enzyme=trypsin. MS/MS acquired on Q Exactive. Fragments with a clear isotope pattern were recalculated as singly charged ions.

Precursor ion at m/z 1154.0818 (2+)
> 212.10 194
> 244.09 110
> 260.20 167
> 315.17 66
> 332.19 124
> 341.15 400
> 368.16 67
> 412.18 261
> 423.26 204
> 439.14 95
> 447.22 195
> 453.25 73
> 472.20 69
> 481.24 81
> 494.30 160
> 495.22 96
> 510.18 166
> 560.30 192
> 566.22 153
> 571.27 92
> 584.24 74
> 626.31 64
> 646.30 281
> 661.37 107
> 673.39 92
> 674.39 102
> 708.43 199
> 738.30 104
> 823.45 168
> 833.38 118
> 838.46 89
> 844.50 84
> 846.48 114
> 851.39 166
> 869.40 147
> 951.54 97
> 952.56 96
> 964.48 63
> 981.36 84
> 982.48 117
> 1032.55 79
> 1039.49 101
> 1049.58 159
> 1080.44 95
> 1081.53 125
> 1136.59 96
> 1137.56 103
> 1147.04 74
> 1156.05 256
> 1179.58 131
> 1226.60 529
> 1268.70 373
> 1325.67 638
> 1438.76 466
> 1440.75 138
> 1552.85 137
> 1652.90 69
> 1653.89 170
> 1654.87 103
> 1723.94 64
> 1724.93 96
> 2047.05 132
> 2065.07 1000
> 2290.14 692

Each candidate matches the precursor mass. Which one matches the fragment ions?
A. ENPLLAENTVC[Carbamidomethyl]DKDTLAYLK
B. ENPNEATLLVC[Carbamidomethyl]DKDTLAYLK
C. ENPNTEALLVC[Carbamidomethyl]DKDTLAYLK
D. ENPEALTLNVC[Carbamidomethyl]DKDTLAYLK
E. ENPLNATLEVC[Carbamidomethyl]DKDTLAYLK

Final answer: B, ENPNEATLLVC[Carbamidomethyl]DKDTLAYLK. The b and y ion matches total 13 for A, 18 for B, 15 for C, 13 for D and 13 for E.

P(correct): 99%
Annotation:
- 260.20: y2
- 423.26: y3
- 494.30: y4
- 708.43: y6
- 823.45: y7
- 951.54: y8
- 1226.60: y10
- 1325.67: y11
- 1438.76: y12
- 1652.90: y14
- 1723.94: y15
- 1032.55: y18^2+
- 244.09: b2
- 341.15: b3
- 584.24: b5
- 869.40: b8
- 982.48: b9
- 1081.53: b10
- 2047.05: y18-NH3
- 566.22: b5-H2O
- 738.30: b7-H2O
- 851.39: b8-H2O
- 964.48: b9-H2O
- 412.18: int(PNEA)
- 626.31: int(PNEATL)
- 1724.93: y15 isotope